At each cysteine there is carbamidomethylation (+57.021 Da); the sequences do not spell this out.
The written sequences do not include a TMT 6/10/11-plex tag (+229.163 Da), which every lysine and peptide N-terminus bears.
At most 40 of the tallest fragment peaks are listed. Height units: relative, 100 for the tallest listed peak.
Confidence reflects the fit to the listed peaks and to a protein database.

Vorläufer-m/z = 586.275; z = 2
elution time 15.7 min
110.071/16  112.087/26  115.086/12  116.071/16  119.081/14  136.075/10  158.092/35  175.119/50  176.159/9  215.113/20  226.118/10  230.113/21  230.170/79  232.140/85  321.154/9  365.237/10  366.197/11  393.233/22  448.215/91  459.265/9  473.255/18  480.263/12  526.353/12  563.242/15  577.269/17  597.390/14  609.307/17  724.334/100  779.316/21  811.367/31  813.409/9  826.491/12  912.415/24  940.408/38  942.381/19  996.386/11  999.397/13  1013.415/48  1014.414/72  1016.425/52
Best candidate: YSEDSEGR
Assignment confidence: 99%
Modifications: only the fixed ones | Elemental formula: C45[13C]4H75N12[15N]O20 | Calculated monoisotopic mass: 1170.5356 Da | Matched intensity: 63% | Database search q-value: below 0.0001 | Source protein: Inward rectifier potassium channel 16 (Kcnj16, Q9Z307) | Position in protein: 223-230 | Neutral mass: 1170.535 Da
Fragment assignments: {"175.119": "y1", "232.140": "y2", "448.215": "y4", "563.242": "y5", "779.316": "y7", "393.233": "b1", "480.263": "b2", "609.307": "b3", "724.334": "b4", "811.367": "b5", "940.408": "b6", "158.092": "y1-NH3", "215.113": "y2-NH3", "365.237": "a1", "912.415": "a6", "577.269": "precursor-H2O++", "112.087": "imm. R-NH3", "136.075": "imm. Y", "230.170": "whole tag"}

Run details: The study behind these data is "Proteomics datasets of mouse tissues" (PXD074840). In terms of species, the sample is from Mus musculus. Experimental condition: strain: C57BL/6N; sex: male and female mixed in TMT set. Protease used: trypsin. How were the spectra acquired? On Orbitrap Exploris 240, using HCD.